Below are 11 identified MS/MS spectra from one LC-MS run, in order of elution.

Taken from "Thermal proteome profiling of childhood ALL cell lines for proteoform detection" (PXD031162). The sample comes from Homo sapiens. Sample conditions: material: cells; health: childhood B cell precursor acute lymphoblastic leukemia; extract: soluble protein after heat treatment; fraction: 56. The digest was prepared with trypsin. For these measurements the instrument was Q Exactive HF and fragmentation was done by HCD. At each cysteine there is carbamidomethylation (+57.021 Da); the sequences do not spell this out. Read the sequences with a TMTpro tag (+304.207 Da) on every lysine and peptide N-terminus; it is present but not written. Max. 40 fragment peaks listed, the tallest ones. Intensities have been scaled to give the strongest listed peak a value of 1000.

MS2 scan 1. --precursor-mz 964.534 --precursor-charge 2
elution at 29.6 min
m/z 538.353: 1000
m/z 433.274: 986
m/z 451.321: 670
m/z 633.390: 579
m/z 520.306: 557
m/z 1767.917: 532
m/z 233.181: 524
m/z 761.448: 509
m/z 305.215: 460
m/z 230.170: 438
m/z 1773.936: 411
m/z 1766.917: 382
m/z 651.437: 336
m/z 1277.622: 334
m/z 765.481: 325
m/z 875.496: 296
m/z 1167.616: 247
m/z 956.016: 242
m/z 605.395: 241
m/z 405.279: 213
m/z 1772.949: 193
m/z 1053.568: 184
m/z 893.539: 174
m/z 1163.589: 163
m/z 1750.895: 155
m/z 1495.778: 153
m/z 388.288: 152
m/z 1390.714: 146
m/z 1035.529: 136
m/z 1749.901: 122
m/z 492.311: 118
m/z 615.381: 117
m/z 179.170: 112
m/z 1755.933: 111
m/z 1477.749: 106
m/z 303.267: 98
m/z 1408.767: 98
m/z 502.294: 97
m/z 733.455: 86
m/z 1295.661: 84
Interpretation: QSLQNCQNLSK, 99%
Elemental formula: C68[13C]14H140N20[15N]4O26S
Organism: Homo sapiens
Explained peaks: tag ion (305.215) | a1 (405.279) | b1 (433.274) | y1 (451.321) | a2 (492.311) | b2-H2O (502.294) | b2 (520.306) | y2 (538.353) | a3 (605.395) | b3-H2O (615.381) | b3 (633.390) | y3 (651.437) | a4 (733.455) | b4 (761.448) | y4 (765.481) | b5 (875.496) | y5 (893.539) | prec-NH3²⁺ (956.016) | b6 (1035.529) | y6 (1053.568) | b7 (1163.589) | y7 (1167.616) | b8 (1277.622) | y8 (1295.661) | b9 (1390.714) | y9 (1408.767) | b10 (1477.749) | y10 (1495.778)

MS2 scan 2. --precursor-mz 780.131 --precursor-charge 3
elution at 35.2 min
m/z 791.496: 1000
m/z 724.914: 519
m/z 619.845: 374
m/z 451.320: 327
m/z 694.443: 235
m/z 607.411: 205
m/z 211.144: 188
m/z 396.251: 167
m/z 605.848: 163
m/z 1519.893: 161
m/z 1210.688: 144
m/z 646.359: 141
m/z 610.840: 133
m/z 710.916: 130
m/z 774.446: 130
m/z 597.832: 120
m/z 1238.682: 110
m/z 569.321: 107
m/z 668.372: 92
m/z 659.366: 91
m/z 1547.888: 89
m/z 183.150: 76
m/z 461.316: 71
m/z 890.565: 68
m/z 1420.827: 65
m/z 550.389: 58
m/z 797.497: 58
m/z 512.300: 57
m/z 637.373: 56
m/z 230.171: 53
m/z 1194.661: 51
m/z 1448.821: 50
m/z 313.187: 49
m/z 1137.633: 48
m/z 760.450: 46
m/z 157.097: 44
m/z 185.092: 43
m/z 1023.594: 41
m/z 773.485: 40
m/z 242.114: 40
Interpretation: RPPAAPENTPLVPSGVK, 99%
Elemental formula: C93[13C]14H178N24[15N]4O29
Organism: Homo sapiens
Explained peaks: internal-GV (157.097) | internal-PL-CO (183.150) | internal-PS (185.092) | internal-PL (211.144) | internal-PSG (242.114) | y5²⁺ (396.251) | y1 (451.320) | b1 (461.316) | b7²⁺ (512.300) | y2 (550.389) | b8²⁺ (569.321) | y3 (607.411) | b9-H2O²⁺ (610.840) | b9²⁺ (619.845) | b10-H2O²⁺ (659.366) | b10²⁺ (668.372) | y4 (694.443) | b11²⁺ (724.914) | y5-H2O (773.485) | b12²⁺ (774.446) | y5 (791.496) | b5 (797.497) | y6 (890.565) | b7 (1023.594) | b8 (1137.633) | a9 (1210.688) | b9 (1238.682) | a11 (1420.827) | b11 (1448.821) | a12 (1519.893) | b12 (1547.888)

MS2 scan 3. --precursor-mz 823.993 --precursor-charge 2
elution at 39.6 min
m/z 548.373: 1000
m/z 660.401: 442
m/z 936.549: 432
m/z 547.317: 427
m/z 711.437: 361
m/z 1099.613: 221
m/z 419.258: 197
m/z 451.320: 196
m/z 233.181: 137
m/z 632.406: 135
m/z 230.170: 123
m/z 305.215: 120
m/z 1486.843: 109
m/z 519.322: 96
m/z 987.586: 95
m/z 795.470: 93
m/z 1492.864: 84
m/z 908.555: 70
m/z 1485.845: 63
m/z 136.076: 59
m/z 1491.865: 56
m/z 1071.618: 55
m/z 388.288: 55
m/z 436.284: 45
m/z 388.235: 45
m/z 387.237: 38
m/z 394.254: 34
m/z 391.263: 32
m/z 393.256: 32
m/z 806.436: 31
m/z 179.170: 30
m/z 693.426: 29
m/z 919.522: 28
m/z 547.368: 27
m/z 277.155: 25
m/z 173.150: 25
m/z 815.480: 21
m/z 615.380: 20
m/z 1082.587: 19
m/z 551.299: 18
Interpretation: NQIYIYPK, 98%
Elemental formula: C66[13C]14H125N13[15N]4O19
Organism: Homo sapiens
Explained peaks: imm Y (136.076) | internal-IY (277.155) | tag ion (305.215) | a1 (391.263) | b1 (419.258) | y1 (451.320) | a2 (519.322) | b2 (547.317) | y2 (548.373) | a3 (632.406) | b3 (660.401) | y3-H2O (693.426) | y3 (711.437) | b4-NH3 (806.436) | prec-NH3²⁺ (815.480) | a5 (908.555) | b5-NH3 (919.522) | b5 (936.549) | y5 (987.586) | a6 (1071.618) | b6-NH3 (1082.587) | b6 (1099.613)

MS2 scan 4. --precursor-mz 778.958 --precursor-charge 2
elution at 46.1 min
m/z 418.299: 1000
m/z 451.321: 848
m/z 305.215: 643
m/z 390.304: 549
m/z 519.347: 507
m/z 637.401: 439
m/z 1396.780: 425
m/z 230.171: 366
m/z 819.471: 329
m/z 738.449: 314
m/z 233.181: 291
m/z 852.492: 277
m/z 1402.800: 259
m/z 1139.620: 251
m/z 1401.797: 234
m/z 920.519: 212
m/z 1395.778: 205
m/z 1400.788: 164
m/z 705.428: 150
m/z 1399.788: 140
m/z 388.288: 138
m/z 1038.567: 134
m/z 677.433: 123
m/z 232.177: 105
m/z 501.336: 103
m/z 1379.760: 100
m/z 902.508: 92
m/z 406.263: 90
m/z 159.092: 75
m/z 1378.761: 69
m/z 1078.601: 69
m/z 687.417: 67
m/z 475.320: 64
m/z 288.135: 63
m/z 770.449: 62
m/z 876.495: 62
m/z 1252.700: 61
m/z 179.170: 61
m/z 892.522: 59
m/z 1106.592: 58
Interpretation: ITWNTWK, 99%
Elemental formula: C62[13C]14H115N13[15N]4O17
Organism: Homo sapiens
Explained peaks: imm W (159.092) | internal-TW (288.135) | tag ion (305.215) | a1 (390.304) | b1 (418.299) | y1 (451.321) | b2-H2O (501.336) | b2 (519.347) | y2 (637.401) | a3 (677.433) | b3-H2O (687.417) | b3 (705.428) | y3 (738.449) | prec-NH3²⁺ (770.449) | b4 (819.471) | y4 (852.492) | a5 (892.522) | b5-H2O (902.508) | b5 (920.519) | y5 (1038.567) | a6 (1078.601) | b6 (1106.592) | y6 (1139.620)

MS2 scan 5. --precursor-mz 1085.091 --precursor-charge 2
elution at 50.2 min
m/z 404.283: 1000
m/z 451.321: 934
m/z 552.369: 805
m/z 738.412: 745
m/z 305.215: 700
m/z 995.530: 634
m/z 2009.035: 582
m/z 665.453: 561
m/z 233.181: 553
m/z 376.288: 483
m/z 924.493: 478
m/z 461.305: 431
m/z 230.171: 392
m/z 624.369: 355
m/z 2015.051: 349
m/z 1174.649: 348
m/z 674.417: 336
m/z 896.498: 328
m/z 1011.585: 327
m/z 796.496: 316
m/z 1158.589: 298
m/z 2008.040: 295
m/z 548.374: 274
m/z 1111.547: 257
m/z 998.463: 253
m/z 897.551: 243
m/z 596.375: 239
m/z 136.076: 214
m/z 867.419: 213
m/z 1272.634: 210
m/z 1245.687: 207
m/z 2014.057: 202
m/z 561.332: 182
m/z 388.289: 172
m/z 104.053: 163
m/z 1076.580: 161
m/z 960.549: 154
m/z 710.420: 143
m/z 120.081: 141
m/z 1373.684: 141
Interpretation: VGYNWAYNTMLTK, 99%
Elemental formula: C88[13C]14H155N19[15N]4O26S
Organism: Homo sapiens
Explained peaks: imm M (104.053) | imm Y (136.076) | tag ion (305.215) | a1 (376.288) | b1 (404.283) | y1 (451.321) | b2 (461.305) | y2 (552.369) | a3 (596.375) | b3 (624.369) | y3 (665.453) | a4 (710.420) | b4 (738.412) | y4 (796.496) | a5 (896.498) | y5 (897.551) | b5 (924.493) | b6 (995.530) | y6 (1011.585) | prec-NH3²⁺ (1076.580) | b7 (1158.589) | y7 (1174.649) | y8 (1245.687) | b8 (1272.634) | b9 (1373.684)

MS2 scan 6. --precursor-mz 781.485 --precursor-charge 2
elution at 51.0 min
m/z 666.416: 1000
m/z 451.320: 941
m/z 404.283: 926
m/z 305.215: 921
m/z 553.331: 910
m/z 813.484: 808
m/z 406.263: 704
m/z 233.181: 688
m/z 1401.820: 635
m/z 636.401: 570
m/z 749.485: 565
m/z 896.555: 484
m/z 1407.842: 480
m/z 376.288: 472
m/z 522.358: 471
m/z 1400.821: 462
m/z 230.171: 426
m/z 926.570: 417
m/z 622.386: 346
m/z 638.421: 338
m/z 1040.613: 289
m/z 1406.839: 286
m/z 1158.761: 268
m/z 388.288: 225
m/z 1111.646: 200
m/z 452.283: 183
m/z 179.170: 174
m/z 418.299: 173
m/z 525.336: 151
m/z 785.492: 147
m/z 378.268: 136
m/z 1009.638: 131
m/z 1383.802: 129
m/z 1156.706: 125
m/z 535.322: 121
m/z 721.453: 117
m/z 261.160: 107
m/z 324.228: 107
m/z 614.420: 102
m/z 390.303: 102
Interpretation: TFIFLNAK, 99%
Elemental formula: C63[13C]14H122N12[15N]4O17
Organism: Homo sapiens
Explained peaks: internal-FI (261.160) | tag ion (305.215) | a1 (378.268) | b1 (406.263) | y1 (451.320) | y2 (522.358) | a2 (525.336) | b2-H2O (535.322) | b2 (553.331) | y3 (636.401) | a3 (638.421) | b3 (666.416) | y4 (749.485) | a4 (785.492) | b4 (813.484) | y5 (896.555) | b5 (926.570) | y6 (1009.638) | b6 (1040.613) | b7 (1111.646) | y7 (1156.706)

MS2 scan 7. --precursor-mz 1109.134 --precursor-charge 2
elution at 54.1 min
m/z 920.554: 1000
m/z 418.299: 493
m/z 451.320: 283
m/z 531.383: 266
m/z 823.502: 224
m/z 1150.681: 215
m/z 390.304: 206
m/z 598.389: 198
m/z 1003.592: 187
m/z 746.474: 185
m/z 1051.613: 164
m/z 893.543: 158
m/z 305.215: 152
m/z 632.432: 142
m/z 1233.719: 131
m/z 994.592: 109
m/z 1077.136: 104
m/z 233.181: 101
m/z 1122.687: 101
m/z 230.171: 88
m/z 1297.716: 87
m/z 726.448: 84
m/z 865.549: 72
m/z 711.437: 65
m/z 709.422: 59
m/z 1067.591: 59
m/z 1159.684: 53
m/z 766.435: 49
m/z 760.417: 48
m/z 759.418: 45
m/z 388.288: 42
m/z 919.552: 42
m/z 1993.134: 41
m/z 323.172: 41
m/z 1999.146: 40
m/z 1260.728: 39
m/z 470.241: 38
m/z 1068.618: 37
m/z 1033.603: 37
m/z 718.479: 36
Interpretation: ILTNFTGVM(ox)PPQFK, 99%
Elemental formula: C91[13C]14H167N19[15N]4O26S
Organism: Homo sapiens
Explained peaks: tag ion (305.215) | internal-PPQ (323.172) | a1 (390.304) | b1 (418.299) | y1 (451.320) | internal-PPQF (470.241) | b2 (531.383) | y2 (598.389) | b3 (632.432) | y3-NH3 (709.422) | a4 (718.479) | y3 (726.448) | b4 (746.474) | y4 (823.502) | a5 (865.549) | b5 (893.543) | y5 (920.554) | b6 (994.592) | y6-CH4SO (1003.592) | b7-H2O (1033.603) | b7 (1051.613) | y6 (1067.591) | prec-CH4SO²⁺ (1077.136) | a8 (1122.687) | b8 (1150.681) | y8-CH4SO (1159.684) | b9-CH4SO (1233.719) | y9-CH4SO (1260.728) | b9 (1297.716)

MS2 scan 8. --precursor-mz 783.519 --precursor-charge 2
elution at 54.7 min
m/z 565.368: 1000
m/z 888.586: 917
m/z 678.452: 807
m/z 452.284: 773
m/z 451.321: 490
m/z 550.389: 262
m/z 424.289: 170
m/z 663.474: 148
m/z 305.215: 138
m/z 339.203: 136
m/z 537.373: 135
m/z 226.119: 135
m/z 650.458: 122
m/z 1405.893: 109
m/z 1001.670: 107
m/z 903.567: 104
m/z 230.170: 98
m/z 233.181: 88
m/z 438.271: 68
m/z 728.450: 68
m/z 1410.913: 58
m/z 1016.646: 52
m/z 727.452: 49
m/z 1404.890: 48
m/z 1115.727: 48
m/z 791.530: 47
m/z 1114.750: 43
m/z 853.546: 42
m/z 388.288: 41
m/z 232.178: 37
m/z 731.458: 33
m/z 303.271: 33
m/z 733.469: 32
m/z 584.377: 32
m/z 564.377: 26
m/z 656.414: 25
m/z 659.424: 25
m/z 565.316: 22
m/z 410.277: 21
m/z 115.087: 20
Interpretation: FIIPQIVK, 99%
Elemental formula: C64[13C]14H130N12[15N]4O16
Organism: Homo sapiens
Explained peaks: internal-PQ (226.119) | tag ion (305.215) | internal-IPQ (339.203) | a1 (424.289) | internal-PQIV (438.271) | y1 (451.321) | b1 (452.284) | a2 (537.373) | y2 (550.389) | b2 (565.368) | a3 (650.458) | y3 (663.474) | b3 (678.452) | y4 (791.530) | y5 (888.586) | b5 (903.567) | y6 (1001.670) | b6 (1016.646) | y7 (1114.750) | b7 (1115.727)

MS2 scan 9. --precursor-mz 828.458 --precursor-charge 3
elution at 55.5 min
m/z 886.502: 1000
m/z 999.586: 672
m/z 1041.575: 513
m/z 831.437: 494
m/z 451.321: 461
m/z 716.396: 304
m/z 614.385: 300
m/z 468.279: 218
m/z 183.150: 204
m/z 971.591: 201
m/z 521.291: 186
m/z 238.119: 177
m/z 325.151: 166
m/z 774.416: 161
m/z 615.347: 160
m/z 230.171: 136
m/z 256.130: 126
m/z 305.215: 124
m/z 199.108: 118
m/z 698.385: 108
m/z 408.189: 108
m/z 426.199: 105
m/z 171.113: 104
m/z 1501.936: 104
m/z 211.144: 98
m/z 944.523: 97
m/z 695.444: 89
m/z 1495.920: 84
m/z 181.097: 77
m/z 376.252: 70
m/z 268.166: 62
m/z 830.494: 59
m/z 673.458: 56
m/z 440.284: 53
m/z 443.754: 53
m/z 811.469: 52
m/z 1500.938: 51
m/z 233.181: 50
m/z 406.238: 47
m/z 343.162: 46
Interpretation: YFTLGLPTGSTPLGCYK, 99%
Elemental formula: C103[13C]14H181N21[15N]4O31S
Explained peaks: internal-LG (171.113) | internal-PT-H2O (181.097) | internal-LP-CO (183.150) | internal-PT (199.108) | internal-LP (211.144) | internal-PTG-H2O (238.119) | internal-PTG (256.130) | internal-GLP (268.166) | tag ion (305.215) | internal-PTGS (343.162) | a1 (440.284) | y1 (451.321) | b1 (468.279) | y6²⁺ (521.291) | y2 (614.385) | b2 (615.347) | b3-H2O (698.385) | b3 (716.396) | y3 (774.416) | b4-H2O (811.469) | y4 (831.437) | b5 (886.502) | y5 (944.523) | a6 (971.591) | b6 (999.586) | y6 (1041.575)

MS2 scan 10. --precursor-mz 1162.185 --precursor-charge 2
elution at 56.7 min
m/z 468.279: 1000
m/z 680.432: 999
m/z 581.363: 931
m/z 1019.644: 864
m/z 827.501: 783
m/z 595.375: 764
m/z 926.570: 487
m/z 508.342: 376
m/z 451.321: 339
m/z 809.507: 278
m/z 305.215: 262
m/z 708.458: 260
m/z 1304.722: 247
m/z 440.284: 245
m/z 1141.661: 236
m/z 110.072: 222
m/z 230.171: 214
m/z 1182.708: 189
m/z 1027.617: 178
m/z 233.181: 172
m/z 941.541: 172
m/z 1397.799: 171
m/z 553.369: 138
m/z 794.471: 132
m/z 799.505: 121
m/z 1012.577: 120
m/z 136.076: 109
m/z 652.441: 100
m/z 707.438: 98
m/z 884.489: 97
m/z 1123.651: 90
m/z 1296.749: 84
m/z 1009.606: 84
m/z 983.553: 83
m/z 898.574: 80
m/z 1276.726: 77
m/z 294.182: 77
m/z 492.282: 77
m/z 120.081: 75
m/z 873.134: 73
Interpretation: YIVFVTNYPLTISGK, 99%
Elemental formula: C99[13C]14H177N19[15N]4O28
Organism: Homo sapiens
Explained peaks: imm F (120.081) | imm Y (136.076) | tag ion (305.215) | a1 (440.284) | y1 (451.321) | b1 (468.279) | y2 (508.342) | a2 (553.369) | b2 (581.363) | y3 (595.375) | a3 (652.441) | b3 (680.432) | y4 (708.458) | a4 (799.505) | y5 (809.507) | b4 (827.501) | a5 (898.574) | b5 (926.570) | b6-H2O (1009.606) | y7 (1019.644) | b6 (1027.617) | b7-H2O (1123.651) | b7 (1141.661) | y8 (1182.708) | a8 (1276.726) | y9 (1296.749) | b8 (1304.722) | y10 (1397.799)

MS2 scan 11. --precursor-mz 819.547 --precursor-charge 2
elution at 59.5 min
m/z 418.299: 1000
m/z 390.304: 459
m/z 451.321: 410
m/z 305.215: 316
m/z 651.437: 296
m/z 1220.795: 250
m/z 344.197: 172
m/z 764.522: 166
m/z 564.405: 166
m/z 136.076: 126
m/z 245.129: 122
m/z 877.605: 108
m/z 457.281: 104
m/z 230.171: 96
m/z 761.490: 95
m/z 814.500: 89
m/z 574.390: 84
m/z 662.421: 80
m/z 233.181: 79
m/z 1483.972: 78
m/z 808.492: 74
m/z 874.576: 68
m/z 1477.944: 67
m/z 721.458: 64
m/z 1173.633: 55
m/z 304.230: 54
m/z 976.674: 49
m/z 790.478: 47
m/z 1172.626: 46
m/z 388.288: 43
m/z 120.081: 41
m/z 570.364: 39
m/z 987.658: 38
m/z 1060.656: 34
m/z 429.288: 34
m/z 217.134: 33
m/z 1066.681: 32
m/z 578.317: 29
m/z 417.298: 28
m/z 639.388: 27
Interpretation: IPFVILSLK, 99%
Elemental formula: C68[13C]14H138N12[15N]4O17
Organism: Homo sapiens
Explained peaks: imm F (120.081) | internal-PF-CO (217.134) | internal-PF (245.129) | tag ion (305.215) | internal-PFV (344.197) | a1 (390.304) | b1 (418.299) | y1 (451.321) | internal-PFVI (457.281) | y2 (564.405) | internal-PFVIL (570.364) | y3 (651.437) | b3 (662.421) | b4 (761.490) | y4 (764.522) | b5 (874.576) | y5 (877.605) | y6 (976.674) | b6 (987.658) | y8 (1220.795)
Apparently also in the isolation window: IGVFSYGSGLAATLYSLK [z=3] - b3 (574.390) | b4 (721.458) | b5 (808.492) | y4 (814.500) | b9 (1172.626)